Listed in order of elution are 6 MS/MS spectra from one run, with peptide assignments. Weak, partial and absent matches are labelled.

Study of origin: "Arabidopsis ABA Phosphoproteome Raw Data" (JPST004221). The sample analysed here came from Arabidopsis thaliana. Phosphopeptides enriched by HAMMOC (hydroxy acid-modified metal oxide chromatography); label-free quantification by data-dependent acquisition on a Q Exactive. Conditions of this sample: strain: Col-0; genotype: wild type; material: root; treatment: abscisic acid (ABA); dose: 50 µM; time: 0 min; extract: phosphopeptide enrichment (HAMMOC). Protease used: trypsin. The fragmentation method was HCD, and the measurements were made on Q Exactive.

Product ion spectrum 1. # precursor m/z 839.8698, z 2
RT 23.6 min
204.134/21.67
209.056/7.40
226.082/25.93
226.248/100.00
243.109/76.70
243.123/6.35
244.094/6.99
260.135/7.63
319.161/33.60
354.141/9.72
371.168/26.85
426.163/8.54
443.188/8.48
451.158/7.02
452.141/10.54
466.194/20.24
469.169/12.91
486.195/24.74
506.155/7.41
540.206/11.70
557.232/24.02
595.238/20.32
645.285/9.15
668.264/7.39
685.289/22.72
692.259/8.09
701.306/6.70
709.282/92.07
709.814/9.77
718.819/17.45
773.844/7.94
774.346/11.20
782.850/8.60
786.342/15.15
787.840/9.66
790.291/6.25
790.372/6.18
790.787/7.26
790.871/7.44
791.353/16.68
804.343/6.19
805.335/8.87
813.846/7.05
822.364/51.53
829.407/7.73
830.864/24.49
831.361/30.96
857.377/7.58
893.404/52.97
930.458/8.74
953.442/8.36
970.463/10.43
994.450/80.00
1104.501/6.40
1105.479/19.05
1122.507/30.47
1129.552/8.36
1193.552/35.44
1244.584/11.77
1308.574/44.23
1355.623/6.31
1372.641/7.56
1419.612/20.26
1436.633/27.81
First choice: NQQDAQTAINEM[Oxidation]N[Deamidated]GK (99%)
Formula: C65H107N21O29S
Intensity explained: 81%
Fragment assignments: y2 = 204.134 | y3 = 319.161 | y4 = 466.194 | y5 = 595.238 | y6 = 709.282 | y7 = 822.364 | y8 = 893.404 | y9 = 994.450 | y10 = 1122.507 | y11 = 1193.552 | y12 = 1308.574 | y13 = 1436.633 | y13++ = 718.819 | y14++ = 782.850 | b2 = 243.109 | b3 = 371.168 | b4 = 486.195 | b5 = 557.232 | b6 = 685.289 | b7 = 786.342 | b8 = 857.377 | b9 = 970.463 | y6-CH4SO = 645.285 | y6-NH3 = 692.259 | y7-NH3 = 805.335 | y8-CH4SO = 829.407 | y9-CH4SO = 930.458 | y10-H2O = 1104.501 | y10-NH3 = 1105.479 | y11-CH4SO = 1129.552 | y13-CH4SO = 1372.641 | y13-NH3 = 1419.612 | y13-H2O++ = 709.814 | y14-H2O++ = 773.844 | b2-NH3 = 226.082 | b3-NH3 = 354.141 | b4-NH3 = 469.169 | b5-NH3 = 540.206 | b6-NH3 = 668.264 | b9-NH3 = 953.442 | precursor-H2O++ = 830.864 | precursor-NH3++ = 831.361 | int(QD) = 244.094 | int(QQDA) = 443.188 | int(NEM[Oxidation]N[Deamidated]) = 506.155 | y14-H2O++ 13C = 774.346

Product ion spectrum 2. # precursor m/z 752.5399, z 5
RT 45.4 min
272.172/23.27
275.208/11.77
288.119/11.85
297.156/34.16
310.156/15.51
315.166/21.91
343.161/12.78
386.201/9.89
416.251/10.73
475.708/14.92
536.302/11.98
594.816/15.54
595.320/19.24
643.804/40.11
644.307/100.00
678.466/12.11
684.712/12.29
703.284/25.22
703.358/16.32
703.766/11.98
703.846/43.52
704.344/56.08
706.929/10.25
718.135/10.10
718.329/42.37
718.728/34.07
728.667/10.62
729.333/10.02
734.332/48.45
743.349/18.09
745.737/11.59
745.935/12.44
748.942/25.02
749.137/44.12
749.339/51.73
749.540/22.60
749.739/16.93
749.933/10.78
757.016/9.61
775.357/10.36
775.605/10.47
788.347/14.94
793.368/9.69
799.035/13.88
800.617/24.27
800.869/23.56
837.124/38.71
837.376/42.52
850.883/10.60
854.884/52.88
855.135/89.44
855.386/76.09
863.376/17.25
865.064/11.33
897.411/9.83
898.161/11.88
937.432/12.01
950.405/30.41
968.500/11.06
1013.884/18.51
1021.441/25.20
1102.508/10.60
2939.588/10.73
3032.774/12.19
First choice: GDGLAM[Oxidation]TLDQHQHQLQHQEPNQSQASEN[Deamidated]GGDDKK (85%) / anything else (15%)
Formula: C151H236N50O61S
Intensity explained: 28%
Fragment assignments: y2 = 275.208 | y6++ = 310.156 | y7 = 734.332 | y8 = 863.376 | y9 = 950.405 | y9++ = 475.708 | y10 = 1021.441 | y15++ = 788.347 | y32^5 = 718.135 | b4 = 343.161 | b8 = 775.357 | b19+++ = 728.667 | b21+++ = 799.035 | a4 = 315.166 | precursor-H2O^5 = 748.942 | precursor-NH3^5 = 749.137 | precursor-NH3^5 13C = 749.339 | precursor-NH3^5 13C2 = 749.540 | precursor-NH3^5 13C3 = 749.739

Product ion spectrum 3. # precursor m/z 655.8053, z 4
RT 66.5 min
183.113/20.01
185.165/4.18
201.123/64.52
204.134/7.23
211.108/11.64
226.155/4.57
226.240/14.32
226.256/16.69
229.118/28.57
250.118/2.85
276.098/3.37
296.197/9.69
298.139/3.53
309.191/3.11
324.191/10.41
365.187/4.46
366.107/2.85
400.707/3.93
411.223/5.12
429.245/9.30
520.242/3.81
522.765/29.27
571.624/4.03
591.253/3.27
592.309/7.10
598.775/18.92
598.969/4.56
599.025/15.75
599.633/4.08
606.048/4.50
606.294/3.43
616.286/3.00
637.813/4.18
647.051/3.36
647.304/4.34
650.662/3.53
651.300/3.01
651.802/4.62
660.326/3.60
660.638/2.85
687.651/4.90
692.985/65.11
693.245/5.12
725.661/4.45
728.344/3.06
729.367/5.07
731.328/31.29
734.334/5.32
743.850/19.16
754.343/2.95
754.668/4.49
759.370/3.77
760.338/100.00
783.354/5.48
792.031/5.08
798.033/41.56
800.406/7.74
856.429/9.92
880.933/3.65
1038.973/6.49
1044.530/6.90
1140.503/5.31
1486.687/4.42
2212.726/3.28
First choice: EVISDPST[Phospho]PKPN[Deamidated]TEPFAHYPQGK (90%)
Formula: C114H171N28O41P
Intensity explained: 76%
Fragment assignments: y2 = 204.134 | y4 = 429.245 | y5 = 592.309 | y6 = 729.367 | y6++ = 365.187 | y7 = 800.406 | y7++ = 400.707 | y9 = 1044.530 | y9++ = 522.765 | y11++ = 637.813 | y13 = 1486.687 | y13++ = 743.850 | y15++ = 856.429 | y17+++ = 660.638 | y18++ = 1038.973 | y18+++ = 692.985 | y20+++ = 760.338 | y21+++ = 798.033 | y21++++ = 598.775 | b2 = 229.118 | b7 = 728.344 | b11++ = 616.286 | b19+++ = 731.328 | b2-H2O = 211.108 | b3-H2O = 324.191 | b4-H2O = 411.223 | a2 = 201.123 | precursor-H2O++++ = 651.300 | int(PK) = 226.155 | int(PST[Phospho]) = 366.107 | int(PST[Phospho]PK) = 591.253 | y21++++ 13C = 599.025

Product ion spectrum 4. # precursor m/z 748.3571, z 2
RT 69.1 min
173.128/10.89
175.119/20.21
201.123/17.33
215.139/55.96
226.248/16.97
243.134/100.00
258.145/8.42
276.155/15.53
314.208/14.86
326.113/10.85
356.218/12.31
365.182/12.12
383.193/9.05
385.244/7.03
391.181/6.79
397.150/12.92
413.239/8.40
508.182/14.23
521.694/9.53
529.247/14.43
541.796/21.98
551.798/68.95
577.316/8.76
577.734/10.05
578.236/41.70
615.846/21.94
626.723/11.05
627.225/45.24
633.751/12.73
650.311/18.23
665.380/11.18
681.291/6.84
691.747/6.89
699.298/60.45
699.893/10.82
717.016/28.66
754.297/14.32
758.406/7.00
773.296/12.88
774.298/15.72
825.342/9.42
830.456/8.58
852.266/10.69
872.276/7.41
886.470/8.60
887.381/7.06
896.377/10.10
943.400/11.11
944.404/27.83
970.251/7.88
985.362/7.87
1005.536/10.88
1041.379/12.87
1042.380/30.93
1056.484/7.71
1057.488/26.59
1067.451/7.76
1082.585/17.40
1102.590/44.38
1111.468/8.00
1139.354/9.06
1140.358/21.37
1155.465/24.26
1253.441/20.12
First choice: SLLASQAADIEAC[Trioxidation]R (40%) / anything else (60%)
Fragment assignments: y1 = 175.119 | y2 = 326.113 | y3 = 397.150 | y6 = 754.297 | y7 = 825.342 | y8 = 896.377 | y10 = 1111.468 | b2 = 201.123 | b3 = 314.208 | b4 = 385.244 | y4-H2O = 508.182 | a2 = 173.128

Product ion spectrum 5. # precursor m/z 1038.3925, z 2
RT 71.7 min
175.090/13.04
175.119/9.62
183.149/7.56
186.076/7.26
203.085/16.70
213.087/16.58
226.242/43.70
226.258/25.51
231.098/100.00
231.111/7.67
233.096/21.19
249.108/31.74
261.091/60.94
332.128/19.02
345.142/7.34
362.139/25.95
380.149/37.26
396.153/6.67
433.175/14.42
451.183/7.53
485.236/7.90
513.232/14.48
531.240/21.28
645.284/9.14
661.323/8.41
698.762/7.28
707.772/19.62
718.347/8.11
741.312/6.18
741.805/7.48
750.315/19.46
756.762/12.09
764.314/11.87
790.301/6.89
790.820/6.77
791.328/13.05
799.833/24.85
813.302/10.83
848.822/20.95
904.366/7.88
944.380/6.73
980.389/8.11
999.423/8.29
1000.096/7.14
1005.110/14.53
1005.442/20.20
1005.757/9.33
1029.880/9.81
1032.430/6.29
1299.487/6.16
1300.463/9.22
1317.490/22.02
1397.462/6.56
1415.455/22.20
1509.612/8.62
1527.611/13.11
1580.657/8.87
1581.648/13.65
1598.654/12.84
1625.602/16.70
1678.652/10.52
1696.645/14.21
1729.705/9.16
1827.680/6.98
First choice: TEGGSVNGS[Phospho]N[Deamidated]GDSDGPLAMET (85%) / anything else (15%)
Formula: C77H123N22O41PS
Intensity explained: 57%
Fragment assignments: y2 = 249.108 | y3 = 380.149 | y4 = 451.183 | y6 = 661.323 | y7 = 718.347 | b2 = 231.098 | b4 = 345.142 | b6 = 531.240 | b7 = 645.284 | b15 = 1415.455 | b17 = 1625.602 | b18 = 1696.645 | b19 = 1827.680 | y3-H2O = 362.139 | y4-H2O = 433.175 | b2-H2O = 213.087 | b6-H2O = 513.232 | b15-H3PO4 = 1317.490 | b15-H2O = 1397.462 | b17-H3PO4 = 1527.611 | b18-H3PO4 = 1598.654 | b19-H3PO4 = 1729.705 | precursor-NH3++ = 1029.880 | int(AM-CO) = 175.090 | int(AM) = 203.085 | int(ME-CO) = 233.096 | int(ME) = 261.091 | int(AME) = 332.128

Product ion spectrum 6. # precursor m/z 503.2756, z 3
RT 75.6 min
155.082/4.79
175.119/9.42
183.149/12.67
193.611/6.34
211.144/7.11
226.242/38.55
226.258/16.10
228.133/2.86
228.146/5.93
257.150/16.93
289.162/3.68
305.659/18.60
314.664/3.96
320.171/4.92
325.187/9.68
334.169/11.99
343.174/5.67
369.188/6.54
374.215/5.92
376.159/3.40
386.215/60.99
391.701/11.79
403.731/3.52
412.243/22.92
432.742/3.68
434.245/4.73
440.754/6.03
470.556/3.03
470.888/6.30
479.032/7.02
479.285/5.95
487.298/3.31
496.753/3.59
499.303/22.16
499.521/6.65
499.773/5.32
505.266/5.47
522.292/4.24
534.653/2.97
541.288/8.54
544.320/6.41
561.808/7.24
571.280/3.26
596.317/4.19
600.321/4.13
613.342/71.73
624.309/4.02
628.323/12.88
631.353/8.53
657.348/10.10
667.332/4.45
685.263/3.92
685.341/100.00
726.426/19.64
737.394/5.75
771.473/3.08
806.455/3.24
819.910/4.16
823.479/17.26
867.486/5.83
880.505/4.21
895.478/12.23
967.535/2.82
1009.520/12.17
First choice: RAPS[Dehydrated]FSGPLNLPNR (80%) / anything else (20%)
Fragment assignments: y1 = 175.119 | y2 = 289.162 | y3 = 386.215 | y3++ = 193.611 | y4 = 499.303 | y5 = 613.342 | y6 = 726.426 | y7 = 823.479 | y7++ = 412.243 | y8 = 880.505 | y8++ = 440.754 | y9 = 967.535 | b2 = 228.146 | b5 = 541.288 | b6 = 628.323 | b6++ = 314.664 | b7 = 685.341 | b7++ = 343.174 | b8++ = 391.701 | b9 = 895.478 | b10 = 1009.520 | b10++ = 505.266 | b11++ = 561.808 | y3-NH3 = 369.188 | y5-NH3 = 596.317 | y7-NH3 = 806.455 | y7-NH3++ = 403.731 | b6-H2O++ = 305.659 | b7-H2O = 667.332 | b7-H2O++ = 334.169 | b10-NH3++ = 496.753 | a7 = 657.348 | a9 = 867.486 | int(GP) = 155.082 | int(PL-CO) = 183.149 | int(PL) = 211.144 | int(LN) = 228.133 | int(PLN) = 325.187